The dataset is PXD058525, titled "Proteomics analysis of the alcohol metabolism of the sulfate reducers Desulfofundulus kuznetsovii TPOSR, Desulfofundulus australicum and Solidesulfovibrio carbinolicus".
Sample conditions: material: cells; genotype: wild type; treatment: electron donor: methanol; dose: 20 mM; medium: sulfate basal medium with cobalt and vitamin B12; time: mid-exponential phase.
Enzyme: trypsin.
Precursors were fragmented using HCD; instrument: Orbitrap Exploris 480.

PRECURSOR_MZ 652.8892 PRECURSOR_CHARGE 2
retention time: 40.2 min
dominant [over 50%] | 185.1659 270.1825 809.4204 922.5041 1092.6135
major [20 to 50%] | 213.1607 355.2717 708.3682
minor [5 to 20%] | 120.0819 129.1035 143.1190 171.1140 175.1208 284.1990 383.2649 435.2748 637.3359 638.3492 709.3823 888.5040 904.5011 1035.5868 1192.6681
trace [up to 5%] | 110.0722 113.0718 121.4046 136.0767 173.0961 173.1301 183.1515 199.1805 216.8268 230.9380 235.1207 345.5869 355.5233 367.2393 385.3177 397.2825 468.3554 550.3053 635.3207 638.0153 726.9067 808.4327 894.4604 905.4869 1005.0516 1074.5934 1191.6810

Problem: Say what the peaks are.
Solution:
m/z 175.1208: y1 +R
m/z 435.2748: y3 +FI
m/z 550.3053: y4 +D
m/z 637.3359: y5 +S
m/z 708.3682: y6 +A
m/z 809.4204: y7 +T
m/z 922.5041: y8 +L
m/z 1035.5868: y9 +I
m/z 1092.6135: y10 +G
m/z 1191.6810: y11 +V
m/z 213.1607: b2 +LV
m/z 270.1825: b3 +G
m/z 383.2649: b4 +I
m/z 904.5011: y8-H2O
m/z 905.4869: y8-NH3
m/z 1074.5934: y10-H2O
m/z 185.1659: a2
m/z 355.2717: a4
m/z 143.1190: int GI-CO
m/z 171.1140: int GI
m/z 284.1990: int GIL
m/z 120.0819: immonium F

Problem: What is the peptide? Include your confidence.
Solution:
- LVGILTASDFIR | 99%

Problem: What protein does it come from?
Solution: CBS domain-containing protein (C3Y92_10330, A0A4P6HNI6, Solidesulfovibrio carbinolicus), residues 119 to 130.

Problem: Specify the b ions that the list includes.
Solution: b2, b3 and b4.

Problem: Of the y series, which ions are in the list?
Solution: y1, y3, y4, y5, y6, y7, y8, y9, y10 and y11.

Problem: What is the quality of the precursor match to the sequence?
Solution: Taking 652.8823 as the calculated m/z, the error equals +10.6 ppm.